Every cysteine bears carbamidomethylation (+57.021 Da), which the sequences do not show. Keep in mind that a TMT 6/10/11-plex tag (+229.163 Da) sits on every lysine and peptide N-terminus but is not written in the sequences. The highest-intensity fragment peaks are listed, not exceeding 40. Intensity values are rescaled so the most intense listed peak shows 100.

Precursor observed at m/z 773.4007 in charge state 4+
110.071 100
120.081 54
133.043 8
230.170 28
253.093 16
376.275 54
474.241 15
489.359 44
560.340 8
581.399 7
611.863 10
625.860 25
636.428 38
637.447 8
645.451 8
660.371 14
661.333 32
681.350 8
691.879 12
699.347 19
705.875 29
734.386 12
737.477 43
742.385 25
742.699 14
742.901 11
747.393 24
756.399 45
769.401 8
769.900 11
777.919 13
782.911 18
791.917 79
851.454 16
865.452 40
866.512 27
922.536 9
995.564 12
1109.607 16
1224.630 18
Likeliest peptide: LVRPE(-h2o)VDVMCTAFHDNEETFLK (prob. 0.45); LVRPEVD(-h2o)VMCTAFHDNEETFLK (prob. 0.40)
Species: Homo sapiens
Annotated peaks for the leading candidate: 110.071 immonium H, 120.081 immonium F, 133.043 immonium C(cam), 230.170 whole tag, 253.093 int(HD), 376.275 y1, 489.359 y2, 560.340 b8++, 581.399 b3-NH3, 625.860 b9++, 636.428 y3, 661.333 b15+++, 681.350 y9++, 699.347 b16+++, 705.875 b10++, 737.477 y4, 747.393 b11-H2O++, 756.399 b11++, 782.911 b12-H2O++, 791.917 b12++, 865.452 b13++, 866.512 y5, 995.564 y6, 1109.607 y7, 1224.630 y8

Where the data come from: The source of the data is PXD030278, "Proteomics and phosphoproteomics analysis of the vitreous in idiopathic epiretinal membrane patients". Sample organism: Homo sapiens. Recorded for this sample: material: vitreous humor. The digest was prepared with trypsin. Fragment spectra were generated by HCD and measured on Orbitrap Exploris 480.